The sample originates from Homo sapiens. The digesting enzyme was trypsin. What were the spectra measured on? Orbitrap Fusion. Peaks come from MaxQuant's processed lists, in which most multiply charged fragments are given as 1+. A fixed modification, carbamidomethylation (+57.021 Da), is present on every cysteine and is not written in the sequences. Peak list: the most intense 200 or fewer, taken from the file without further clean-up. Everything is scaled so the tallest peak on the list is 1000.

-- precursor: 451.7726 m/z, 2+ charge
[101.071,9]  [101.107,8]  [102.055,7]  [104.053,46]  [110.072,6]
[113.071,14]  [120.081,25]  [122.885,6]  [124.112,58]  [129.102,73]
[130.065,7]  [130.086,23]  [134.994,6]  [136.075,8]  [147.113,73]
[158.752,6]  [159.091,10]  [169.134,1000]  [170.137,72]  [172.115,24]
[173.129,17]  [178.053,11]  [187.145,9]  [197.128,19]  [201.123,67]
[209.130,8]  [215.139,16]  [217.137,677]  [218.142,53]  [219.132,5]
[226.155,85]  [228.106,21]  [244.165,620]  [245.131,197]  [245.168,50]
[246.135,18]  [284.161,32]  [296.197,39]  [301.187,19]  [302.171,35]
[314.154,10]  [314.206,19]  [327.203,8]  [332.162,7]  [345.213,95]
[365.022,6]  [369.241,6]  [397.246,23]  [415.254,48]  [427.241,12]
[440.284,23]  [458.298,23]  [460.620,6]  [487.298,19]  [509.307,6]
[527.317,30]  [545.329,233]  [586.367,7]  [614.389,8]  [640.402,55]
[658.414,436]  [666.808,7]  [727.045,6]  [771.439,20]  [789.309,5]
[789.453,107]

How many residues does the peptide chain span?
8 residues.

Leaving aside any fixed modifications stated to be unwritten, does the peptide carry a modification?
None.

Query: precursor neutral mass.
Result 901.531 Da; calc: (m/z − 1.00728) × 2.

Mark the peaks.
147.11  y1 +K
244.17  y2 +P
345.21  y3 +T
458.30  y4 +L
545.33  y5 +S
658.41  y6 +I
789.45  y7 +M
245.13  b2 +LM
129.10  y1-H2O
130.09  y1-NH3
226.16  y2-H2O
327.20  y3-H2O
440.28  y4-H2O
527.32  y5-H2O
640.40  y6-H2O
771.44  y7-H2O
427.24  b4-H2O
217.14  a2
173.13  IS-CO internal
187.15  LT-CO internal
197.13  LT-H2O internal
201.12  IS internal
215.14  LT internal
284.16  SLT-H2O internal
296.20  ISL-H2O internal
302.17  SLT internal
314.15  MIS-H2O internal
314.21  ISL internal
332.16  MIS internal
415.25  ISLT internal
101.11  immonium K
104.05  immonium M
218.14  a2 13C
245.17  y2 13C
246.14  b2 13C

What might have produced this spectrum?
LMISLTPK
Est. probability: 0.99

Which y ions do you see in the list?
y1, y2, y3, y4, y5, y6 and y7.

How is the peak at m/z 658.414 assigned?
m/z 658.414 is identified as y6, representing the last 6 residues (ISLTPK), charge 1+.

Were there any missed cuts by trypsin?
Zero.